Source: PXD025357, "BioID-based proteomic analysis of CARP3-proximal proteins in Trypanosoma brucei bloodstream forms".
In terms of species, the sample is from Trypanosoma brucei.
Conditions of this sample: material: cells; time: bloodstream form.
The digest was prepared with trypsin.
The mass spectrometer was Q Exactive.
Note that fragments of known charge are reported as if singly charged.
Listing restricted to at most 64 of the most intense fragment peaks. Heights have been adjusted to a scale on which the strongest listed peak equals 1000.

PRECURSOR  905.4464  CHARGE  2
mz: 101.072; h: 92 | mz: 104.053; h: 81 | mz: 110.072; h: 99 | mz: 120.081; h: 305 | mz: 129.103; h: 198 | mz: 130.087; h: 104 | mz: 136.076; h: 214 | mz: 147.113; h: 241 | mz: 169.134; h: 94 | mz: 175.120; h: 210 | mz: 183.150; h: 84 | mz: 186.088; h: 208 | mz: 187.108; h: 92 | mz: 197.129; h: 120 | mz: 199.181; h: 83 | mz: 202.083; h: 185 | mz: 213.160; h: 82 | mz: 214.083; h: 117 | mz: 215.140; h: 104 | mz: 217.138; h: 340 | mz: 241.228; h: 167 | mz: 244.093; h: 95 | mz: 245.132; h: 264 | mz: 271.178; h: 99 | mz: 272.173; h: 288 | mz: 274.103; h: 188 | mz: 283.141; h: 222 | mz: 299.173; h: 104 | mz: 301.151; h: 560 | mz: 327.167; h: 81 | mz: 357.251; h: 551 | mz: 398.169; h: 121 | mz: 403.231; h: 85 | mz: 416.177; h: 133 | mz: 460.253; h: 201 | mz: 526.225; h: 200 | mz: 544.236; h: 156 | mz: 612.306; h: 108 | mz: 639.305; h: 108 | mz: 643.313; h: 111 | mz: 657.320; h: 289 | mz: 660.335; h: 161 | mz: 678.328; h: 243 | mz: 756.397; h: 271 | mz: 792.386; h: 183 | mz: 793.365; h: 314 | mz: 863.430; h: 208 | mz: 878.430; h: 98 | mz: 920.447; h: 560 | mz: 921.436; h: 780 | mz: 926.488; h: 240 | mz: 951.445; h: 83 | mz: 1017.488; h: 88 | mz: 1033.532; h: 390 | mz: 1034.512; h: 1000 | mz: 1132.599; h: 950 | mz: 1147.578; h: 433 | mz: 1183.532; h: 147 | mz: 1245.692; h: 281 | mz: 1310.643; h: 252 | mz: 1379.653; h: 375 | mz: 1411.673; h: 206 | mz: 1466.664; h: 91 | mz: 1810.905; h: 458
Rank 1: MIVSPVTMNDFEDALK
How sure: 0.90
PTMs: none; Molecular formula: C79H128N18O26S2; Calculated mass: 1808.8689 Da; Share of listed intensity explained: 14%; Bonds covered: 5 of 15; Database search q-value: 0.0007; From protein: Katanin p60 ATPase-containing subunit A1 (KATNA1, Q38CB9); Residues: 641-656; Protein's organism: Trypanosoma brucei; Observed mass: 1808.878 Da; Order taken from the database: M1-I2, V3-S4, P5-V6, T7-M8, N9-L15
Identified fragments:
mz: 101.072; h: 92; annotation: none | mz: 104.053; h: 81; annotation: immonium M | mz: 110.072; h: 99; annotation: none | mz: 120.081; h: 305; annotation: immonium F | mz: 129.103; h: 198; annotation: y1-H2O | mz: 130.087; h: 104; annotation: y1-NH3 | mz: 136.076; h: 214; annotation: none | mz: 147.113; h: 241; annotation: y1 | mz: 169.134; h: 94; annotation: none | mz: 175.120; h: 210; annotation: none | mz: 183.150; h: 84; annotation: none | mz: 186.088; h: 208; annotation: none | mz: 187.108; h: 92; annotation: none | mz: 197.129; h: 120; annotation: none | mz: 199.181; h: 83; annotation: none | mz: 202.083; h: 185; annotation: none | mz: 213.160; h: 82; annotation: none | mz: 214.083; h: 117; annotation: none | mz: 215.140; h: 104; annotation: none | mz: 217.138; h: 340; annotation: a2 | mz: 241.228; h: 167; annotation: none | mz: 244.093; h: 95; annotation: none | mz: 245.132; h: 264; annotation: b2 | mz: 271.178; h: 99; annotation: none | mz: 272.173; h: 288; annotation: none | mz: 274.103; h: 188; annotation: none | mz: 283.141; h: 222; annotation: none | mz: 299.173; h: 104; annotation: none | mz: 301.151; h: 560; annotation: none | mz: 327.167; h: 81; annotation: none | mz: 357.251; h: 551; annotation: none | mz: 398.169; h: 121; annotation: none | mz: 403.231; h: 85; annotation: none | mz: 416.177; h: 133; annotation: none | mz: 460.253; h: 201; annotation: none | mz: 526.225; h: 200; annotation: none | mz: 544.236; h: 156; annotation: none | mz: 612.306; h: 108; annotation: none | mz: 639.305; h: 108; annotation: none | mz: 643.313; h: 111; annotation: none | mz: 657.320; h: 289; annotation: none | mz: 660.335; h: 161; annotation: none | mz: 678.328; h: 243; annotation: none | mz: 756.397; h: 271; annotation: none | mz: 792.386; h: 183; annotation: none | mz: 793.365; h: 314; annotation: none | mz: 863.430; h: 208; annotation: none | mz: 878.430; h: 98; annotation: none | mz: 920.447; h: 560; annotation: none | mz: 921.436; h: 780; annotation: none | mz: 926.488; h: 240; annotation: none | mz: 951.445; h: 83; annotation: y8 | mz: 1017.488; h: 88; annotation: none | mz: 1033.532; h: 390; annotation: none | mz: 1034.512; h: 1000; annotation: none | mz: 1132.599; h: 950; annotation: none | mz: 1147.578; h: 433; annotation: none | mz: 1183.532; h: 147; annotation: y10 | mz: 1245.692; h: 281; annotation: none | mz: 1310.643; h: 252; annotation: none | mz: 1379.653; h: 375; annotation: y12 | mz: 1411.673; h: 206; annotation: none | mz: 1466.664; h: 91; annotation: none | mz: 1810.905; h: 458; annotation: none